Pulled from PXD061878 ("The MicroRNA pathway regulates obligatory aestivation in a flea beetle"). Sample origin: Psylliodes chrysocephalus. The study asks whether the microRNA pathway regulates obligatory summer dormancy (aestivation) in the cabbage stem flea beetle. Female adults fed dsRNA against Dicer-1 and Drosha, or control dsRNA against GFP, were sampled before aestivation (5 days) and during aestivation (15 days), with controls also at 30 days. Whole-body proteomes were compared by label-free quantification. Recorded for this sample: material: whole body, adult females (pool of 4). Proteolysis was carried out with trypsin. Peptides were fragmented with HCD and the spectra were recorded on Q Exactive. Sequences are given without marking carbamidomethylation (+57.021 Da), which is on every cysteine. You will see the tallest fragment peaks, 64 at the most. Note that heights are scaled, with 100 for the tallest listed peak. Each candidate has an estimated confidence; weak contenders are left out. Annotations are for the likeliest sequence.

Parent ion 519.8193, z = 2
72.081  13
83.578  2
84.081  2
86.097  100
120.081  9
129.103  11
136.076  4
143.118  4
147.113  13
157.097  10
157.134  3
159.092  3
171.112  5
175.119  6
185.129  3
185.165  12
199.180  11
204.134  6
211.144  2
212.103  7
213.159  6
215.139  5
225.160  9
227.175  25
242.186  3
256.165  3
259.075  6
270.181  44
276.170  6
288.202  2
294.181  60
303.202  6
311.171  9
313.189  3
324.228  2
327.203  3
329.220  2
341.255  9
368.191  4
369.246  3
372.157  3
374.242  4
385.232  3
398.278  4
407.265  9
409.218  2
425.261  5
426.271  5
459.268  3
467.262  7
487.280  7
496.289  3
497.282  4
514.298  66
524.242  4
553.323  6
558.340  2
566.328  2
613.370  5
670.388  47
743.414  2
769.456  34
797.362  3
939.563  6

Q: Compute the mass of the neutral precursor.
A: It is 1037.624 Da, since (m/z − 1.00728) × 2 gives that value.

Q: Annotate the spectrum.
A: 147.11 y1, 204.13 y2, 303.20 y3, 514.30 y5, 613.37 y6, 670.39 y7, 769.46 y8, 385.23 y8^2, 939.56 y10, 157.10 b2, 270.18 b3, 369.25 b4, 426.27 b5, 129.10 a2, 242.19 a3, 341.26 a4, 398.28 a5, 143.12 int(GI-28), 171.11 int(GI), 185.17 int(IV-28), 212.10 int(PN), 213.16 int(IV), 256.17 int(VGV), 311.17 int(VPN), 327.20 int(GIVG), 368.19 int(GVPN), 72.08 imm. V, 84.08 imm. K-17, 86.10 imm. L/I

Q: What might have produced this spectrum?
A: VGIVGVPNVGK
Estimated probability: 99%